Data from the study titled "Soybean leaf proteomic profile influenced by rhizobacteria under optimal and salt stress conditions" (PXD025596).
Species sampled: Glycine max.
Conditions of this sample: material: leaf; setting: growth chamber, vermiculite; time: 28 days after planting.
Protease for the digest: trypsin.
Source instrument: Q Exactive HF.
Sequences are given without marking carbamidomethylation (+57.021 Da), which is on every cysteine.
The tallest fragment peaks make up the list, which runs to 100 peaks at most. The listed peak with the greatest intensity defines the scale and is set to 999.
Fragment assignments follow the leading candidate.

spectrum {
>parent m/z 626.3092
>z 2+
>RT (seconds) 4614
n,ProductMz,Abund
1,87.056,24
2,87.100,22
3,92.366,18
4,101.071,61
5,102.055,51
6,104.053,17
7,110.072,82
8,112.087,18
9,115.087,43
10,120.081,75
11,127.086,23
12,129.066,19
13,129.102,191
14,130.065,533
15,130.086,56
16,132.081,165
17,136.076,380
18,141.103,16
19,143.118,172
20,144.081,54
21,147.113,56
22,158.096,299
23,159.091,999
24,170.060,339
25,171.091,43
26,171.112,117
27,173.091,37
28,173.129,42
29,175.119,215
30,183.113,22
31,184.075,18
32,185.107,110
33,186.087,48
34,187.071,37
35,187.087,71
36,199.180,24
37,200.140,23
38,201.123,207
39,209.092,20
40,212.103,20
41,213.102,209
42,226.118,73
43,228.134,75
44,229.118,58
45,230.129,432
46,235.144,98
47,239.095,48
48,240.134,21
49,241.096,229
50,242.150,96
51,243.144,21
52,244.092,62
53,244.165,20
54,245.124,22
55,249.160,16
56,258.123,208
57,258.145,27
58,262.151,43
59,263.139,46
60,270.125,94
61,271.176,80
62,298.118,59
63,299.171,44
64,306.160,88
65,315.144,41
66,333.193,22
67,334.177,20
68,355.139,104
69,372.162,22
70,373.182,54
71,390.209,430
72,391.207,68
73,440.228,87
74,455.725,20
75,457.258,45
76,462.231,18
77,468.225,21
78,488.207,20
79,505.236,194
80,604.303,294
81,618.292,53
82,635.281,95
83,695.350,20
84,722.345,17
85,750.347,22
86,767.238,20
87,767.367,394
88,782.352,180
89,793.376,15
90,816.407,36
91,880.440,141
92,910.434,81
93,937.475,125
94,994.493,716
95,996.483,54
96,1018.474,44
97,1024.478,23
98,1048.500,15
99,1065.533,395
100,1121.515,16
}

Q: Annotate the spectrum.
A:
imm(Q)	101.071
imm(R-NH3)	112.087
internal-AG	129.066
imm(Y)	136.076
internal-GL-CO	143.118
imm(W)	159.091
internal-GL	171.112
y1	175.119
internal-AGG	186.087
internal-GGL	228.134
a2	230.129
internal-YV-CO	235.144
internal-DQ	244.092
y2-NH3	245.124
b2	258.123
y2	262.151
internal-YV	263.139
internal-AGGL	299.171
b3	315.144
internal-GLY	334.177
b4	372.162
y3-NH3	373.182
y3	390.209
y4-NH3	488.207
y4	505.236
y5	604.303
y6-NH3	750.347
y6	767.367
y8	937.475
y9	994.493
y10-NH3	1048.500
y10	1065.533

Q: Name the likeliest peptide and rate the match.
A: WAGGLYVDQSR 0.99

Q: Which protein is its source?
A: Amine oxidase (LOC100819571, I1J635), residues 585 to 595.